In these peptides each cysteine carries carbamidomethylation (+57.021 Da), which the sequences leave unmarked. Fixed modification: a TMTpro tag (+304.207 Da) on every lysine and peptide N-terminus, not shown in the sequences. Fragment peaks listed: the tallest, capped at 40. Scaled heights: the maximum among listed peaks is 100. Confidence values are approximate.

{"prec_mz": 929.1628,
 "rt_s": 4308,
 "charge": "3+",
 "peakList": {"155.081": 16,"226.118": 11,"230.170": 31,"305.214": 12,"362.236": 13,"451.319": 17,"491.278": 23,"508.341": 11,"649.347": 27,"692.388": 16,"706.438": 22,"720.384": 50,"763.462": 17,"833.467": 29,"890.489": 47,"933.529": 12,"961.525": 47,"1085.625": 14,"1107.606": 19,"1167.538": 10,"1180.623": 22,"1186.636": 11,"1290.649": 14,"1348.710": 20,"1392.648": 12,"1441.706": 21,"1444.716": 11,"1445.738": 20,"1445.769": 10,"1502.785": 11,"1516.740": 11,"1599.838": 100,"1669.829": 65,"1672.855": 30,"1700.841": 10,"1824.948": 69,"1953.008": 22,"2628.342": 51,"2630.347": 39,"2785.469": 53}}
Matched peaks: nothing assigned
Call: no peptide assigned

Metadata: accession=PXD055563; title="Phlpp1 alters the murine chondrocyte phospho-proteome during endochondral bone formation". Biological source: Mus musculus. Sample details: material: chondrocytes; extract: total protein (unenriched); fraction: 02. Protease: trypsin. These spectra were measured on Orbitrap Fusion Lumos.